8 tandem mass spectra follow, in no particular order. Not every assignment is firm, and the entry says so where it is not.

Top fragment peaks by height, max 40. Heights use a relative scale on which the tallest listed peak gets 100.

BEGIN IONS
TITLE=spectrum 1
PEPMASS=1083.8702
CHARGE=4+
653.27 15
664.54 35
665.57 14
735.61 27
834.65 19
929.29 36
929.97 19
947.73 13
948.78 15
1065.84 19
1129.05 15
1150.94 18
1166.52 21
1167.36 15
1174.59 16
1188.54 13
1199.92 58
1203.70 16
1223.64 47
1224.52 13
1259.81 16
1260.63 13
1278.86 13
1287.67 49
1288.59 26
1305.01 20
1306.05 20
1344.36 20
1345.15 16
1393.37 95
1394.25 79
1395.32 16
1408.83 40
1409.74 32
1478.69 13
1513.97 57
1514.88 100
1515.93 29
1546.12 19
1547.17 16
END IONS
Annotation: y5 (664.54); y6 (735.61); y7 (834.65); y8 (947.73); y22 2+ (1259.81); y25 2+ (1393.37); y27 2+ (1478.69); y32 3+ (1150.94); y33 3+ (1174.59); b15 (1546.12); b27 2+ (1408.83); y11 2+ or b12 2+ (653.27); y11 or b12 (1305.01); y28 2+ or b29 2+ (1513.97); y5 isotope (665.57); b15 isotope (1547.17)
Hits:
- LWTAPQIAPVLNAGLPAVIQ(deam)EPLLHTAPIPFIIVAPEYQK isolated at M+2 (prob. 50%)
- LWTAPQIAPVLNAGLPAVIQEPLLHTAPIPFIIVAPEYQK isolated at M+3 (prob. 30%)
- LWTAPQIAPVLN(deam)AGLPAVIQEPLLHTAPIPFIIVAPEYQK isolated at M+2 (prob. 5%)
Deamidation and a 13C precursor both add about 1 Da.
Precursor neutral mass: 4331.452 Da (M+2 peak)

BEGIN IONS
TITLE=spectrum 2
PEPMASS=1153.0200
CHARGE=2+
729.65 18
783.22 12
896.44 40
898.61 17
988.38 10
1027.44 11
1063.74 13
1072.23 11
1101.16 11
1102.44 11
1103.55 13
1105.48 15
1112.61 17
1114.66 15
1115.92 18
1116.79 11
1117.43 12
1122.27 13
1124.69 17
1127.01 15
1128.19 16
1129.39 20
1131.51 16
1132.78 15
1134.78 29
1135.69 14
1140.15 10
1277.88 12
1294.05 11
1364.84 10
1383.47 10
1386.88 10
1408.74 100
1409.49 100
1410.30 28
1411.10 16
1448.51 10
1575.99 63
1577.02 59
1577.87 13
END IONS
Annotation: y7 (898.61); y11 (1364.84); y14 (1575.99); b8 (729.65); b13 (1114.66); y8 or b12 (1027.44); b14 or y10 (1277.88); y14 isotope (1577.02)
Hits:
- GVVAAAMEPGGSSYESM(ox)NEFVR isolated at M+1 (prob. 75%)
Precursor neutral mass: 2304.025 Da (M+1 peak)

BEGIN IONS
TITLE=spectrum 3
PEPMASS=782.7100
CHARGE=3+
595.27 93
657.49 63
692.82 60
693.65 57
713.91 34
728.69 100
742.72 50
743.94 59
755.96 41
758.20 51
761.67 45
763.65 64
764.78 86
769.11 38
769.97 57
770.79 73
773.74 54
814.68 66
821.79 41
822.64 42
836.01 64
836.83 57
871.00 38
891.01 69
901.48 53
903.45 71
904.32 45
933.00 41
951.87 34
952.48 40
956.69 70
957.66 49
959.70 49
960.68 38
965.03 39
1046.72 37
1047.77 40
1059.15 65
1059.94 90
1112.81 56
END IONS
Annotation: y5 (657.49); y6 (728.69); y8 (956.69); y10 (1112.81); b6 (763.65); b8 (959.70); b9 (1046.72); y8 isotope (957.66); b8 isotope (960.68)
Hits:
- DRTFENPVSWGVDLASEHER isolated at M+2 (prob. 30%)
Precursor neutral mass: 2345.108 Da (M+2 peak)

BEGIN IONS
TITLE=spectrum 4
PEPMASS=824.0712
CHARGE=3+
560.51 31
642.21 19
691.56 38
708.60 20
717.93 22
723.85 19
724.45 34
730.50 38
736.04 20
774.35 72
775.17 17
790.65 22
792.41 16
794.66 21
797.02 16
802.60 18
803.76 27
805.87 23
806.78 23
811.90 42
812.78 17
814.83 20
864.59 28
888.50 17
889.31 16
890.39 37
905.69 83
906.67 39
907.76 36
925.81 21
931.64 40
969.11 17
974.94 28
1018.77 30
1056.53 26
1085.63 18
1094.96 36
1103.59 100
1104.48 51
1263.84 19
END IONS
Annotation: y5 (560.51); y6 (691.56); y7 (790.65); y8 (905.69); y9 (1018.77); y15 2+ (803.76); y17 2+ (925.81); b7 (864.59); b11 (1263.84); b16 2+ (890.39); y15-H2O 2+ (794.66); b14-H2O 2+ (774.35); y8 isotope (906.67)
Hits:
- TYPEEMIQTGISTIDVMNSIAR isolated at M+1 (prob. 40%)
- TYPEEMIQ(deam)TGISTIDVMNSIAR (prob. 40%)
Deamidation and a 13C precursor both add about 1 Da.
Precursor neutral mass: 2469.192 Da (M+1 peak)

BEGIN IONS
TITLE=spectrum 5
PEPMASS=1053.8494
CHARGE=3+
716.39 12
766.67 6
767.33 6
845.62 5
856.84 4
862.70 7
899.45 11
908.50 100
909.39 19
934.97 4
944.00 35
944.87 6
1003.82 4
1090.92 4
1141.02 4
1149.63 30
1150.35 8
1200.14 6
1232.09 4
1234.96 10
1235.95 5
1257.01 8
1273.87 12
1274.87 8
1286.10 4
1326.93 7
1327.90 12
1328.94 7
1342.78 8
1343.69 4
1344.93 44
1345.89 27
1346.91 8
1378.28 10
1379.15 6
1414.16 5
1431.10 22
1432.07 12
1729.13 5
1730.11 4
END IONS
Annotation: -
Hits: none found
Precursor neutral mass: 3158.526 Da

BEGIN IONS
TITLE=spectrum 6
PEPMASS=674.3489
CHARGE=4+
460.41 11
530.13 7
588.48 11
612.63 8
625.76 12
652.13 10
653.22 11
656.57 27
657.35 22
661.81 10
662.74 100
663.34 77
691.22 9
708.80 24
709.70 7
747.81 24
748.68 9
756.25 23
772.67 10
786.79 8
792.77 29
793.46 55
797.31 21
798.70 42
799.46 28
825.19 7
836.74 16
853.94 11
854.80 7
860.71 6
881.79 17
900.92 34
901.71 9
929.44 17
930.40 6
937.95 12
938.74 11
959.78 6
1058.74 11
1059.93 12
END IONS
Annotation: y11 2+ (691.22); y12 2+ (747.81); y13 2+ (797.31); y14 2+ (853.94); y16 2+ (937.95); y18 2+ (1059.93); y20 3+ (798.70)
Hits:
- WIQFDEPALVLDLESHKYDVFK isolated at M+2 (prob. 60%)
Precursor neutral mass: 2693.366 Da (M+2 peak)

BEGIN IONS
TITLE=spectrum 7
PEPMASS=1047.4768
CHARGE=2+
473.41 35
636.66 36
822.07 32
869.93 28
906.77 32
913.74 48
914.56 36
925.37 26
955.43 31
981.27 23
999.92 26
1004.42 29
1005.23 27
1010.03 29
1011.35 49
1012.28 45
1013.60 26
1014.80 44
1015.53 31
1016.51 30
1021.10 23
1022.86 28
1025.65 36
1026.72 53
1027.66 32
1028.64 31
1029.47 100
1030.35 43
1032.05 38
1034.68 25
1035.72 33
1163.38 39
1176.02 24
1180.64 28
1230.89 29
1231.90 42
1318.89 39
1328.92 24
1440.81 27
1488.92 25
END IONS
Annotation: y4 (473.41); y5 (636.66); y7 (913.74); y8 (1026.72); y10 (1230.89); y13 (1488.92); b12 (1180.64); b14-NH3 (1440.81); y7 isotope (914.56); y8 isotope (1027.66)
Hits:
- EAAEGM(ox)GNSGFINYYGLQR isolated at M+1 (prob. 85%)
Precursor neutral mass: 2092.939 Da (M+1 peak)

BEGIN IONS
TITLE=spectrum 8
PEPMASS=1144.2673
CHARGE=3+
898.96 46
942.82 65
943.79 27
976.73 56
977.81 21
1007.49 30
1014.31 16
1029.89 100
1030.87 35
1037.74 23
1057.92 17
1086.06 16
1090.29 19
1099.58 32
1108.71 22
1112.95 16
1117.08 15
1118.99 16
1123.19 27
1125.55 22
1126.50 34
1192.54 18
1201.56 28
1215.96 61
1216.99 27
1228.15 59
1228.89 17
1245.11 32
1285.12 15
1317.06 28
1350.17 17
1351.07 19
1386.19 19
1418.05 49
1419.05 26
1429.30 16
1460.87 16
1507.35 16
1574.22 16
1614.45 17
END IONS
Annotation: y10 (942.82); y11 (1029.89); y12 (1215.96); y13 (1317.06); y14 (1418.05); y16 (1574.22); y24 2+ (1228.15); b8 (976.73); b18 2+ (1007.49); b19 2+ (1057.92); b21 2+ (1201.56); b22 2+ (1245.11); b24 2+ (1350.17); b21-H2O 2+ (1192.54); y10 isotope (943.79); b8 isotope (977.81); y11 isotope (1030.87); y12 isotope (1216.99); y14 isotope (1419.05)
Hits:
- DKVEVEYLPLYSSYGIGVTTWSPLASGVLTGK isolated at M+1 (prob. 90%)
Protein: Probable voltage-gated potassium channel subunit beta (SELMODRAFT_231617, D8RAQ6) | Precursor neutral mass: 3429.780 Da (M+1 peak)

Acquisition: Species sampled: Selaginella moellendorffii. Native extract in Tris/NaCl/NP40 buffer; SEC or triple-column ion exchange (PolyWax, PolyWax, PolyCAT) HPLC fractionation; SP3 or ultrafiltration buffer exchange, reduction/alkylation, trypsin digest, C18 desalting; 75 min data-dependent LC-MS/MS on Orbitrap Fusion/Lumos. Protease used: trypsin. Acquisition was done on Orbitrap Fusion Lumos. MS2 resolution: low (0.5 m/z tolerance).